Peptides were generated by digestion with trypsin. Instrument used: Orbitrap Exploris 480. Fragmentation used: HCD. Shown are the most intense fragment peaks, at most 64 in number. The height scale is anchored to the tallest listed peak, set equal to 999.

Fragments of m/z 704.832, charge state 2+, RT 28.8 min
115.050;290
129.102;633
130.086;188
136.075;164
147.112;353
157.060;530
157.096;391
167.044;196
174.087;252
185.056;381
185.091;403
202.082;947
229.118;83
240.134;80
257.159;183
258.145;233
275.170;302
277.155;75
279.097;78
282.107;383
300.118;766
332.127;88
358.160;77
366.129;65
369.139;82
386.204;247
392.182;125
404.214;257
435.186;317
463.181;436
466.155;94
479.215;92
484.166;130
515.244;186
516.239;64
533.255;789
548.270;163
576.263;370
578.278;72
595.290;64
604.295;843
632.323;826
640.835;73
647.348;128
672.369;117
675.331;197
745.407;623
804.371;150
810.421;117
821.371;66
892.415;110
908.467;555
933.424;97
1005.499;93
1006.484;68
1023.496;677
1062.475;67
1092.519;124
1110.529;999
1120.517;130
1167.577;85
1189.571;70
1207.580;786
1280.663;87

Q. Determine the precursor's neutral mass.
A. First m/z − 1.00728, then × 2: 1407.649 Da.

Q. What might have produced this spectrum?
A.
1. SNPSDYLVEEQK, confident, 99%

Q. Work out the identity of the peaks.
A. 147.112 (y(1)) | 275.170 (y(2)) | 404.214 (y(3)) | 533.255 (y(4)) | 632.323 (y(5)) | 745.407 (y(6)) | 908.467 (y(7)) | 1023.496 (y(8)) | 1110.529 (y(9)) | 1207.580 (y(10)) | 604.295 (y(10) 2+) | 202.082 (b(2)) | 129.102 (y(1)-H2O) | 130.086 (y(1)-NH3) | 257.159 (y(2)-H2O) | 258.145 (y(2)-NH3) | 386.204 (y(3)-H2O) | 515.244 (y(4)-H2O) | 1092.519 (y(9)-H2O) | 1189.571 (y(10)-H2O) | 595.290 (y(10)-H2O 2+) | 185.056 (b(2)-NH3) | 282.107 (b(3)-NH3) | 369.139 (b(4)-NH3) | 484.166 (b(5)-NH3) | 174.087 (a(2)) | 157.096 (internal PS-CO) | 185.091 (internal PS) | 229.118 (internal VE) | 277.155 (internal YL) | 279.097 (internal DY) | 300.118 (internal PSD) | 358.160 (internal VEE) | 366.129 (internal SDY) | 392.182 (internal DYL) | 463.181 (internal PSDY) | 479.215 (internal SDYL) | 576.263 (internal PSDYL) | 675.331 (internal PSDYLV) | 136.075 (imm Y)

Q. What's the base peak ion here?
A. The peak at m/z 1110.529 belongs to y(9), i.e. the last 9 residues (SDYLVEEQK), charge 1+.

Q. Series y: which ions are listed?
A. y1, y2, y3, y4, y5, y6, y7, y8, y9 and y10.

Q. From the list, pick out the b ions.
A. b2.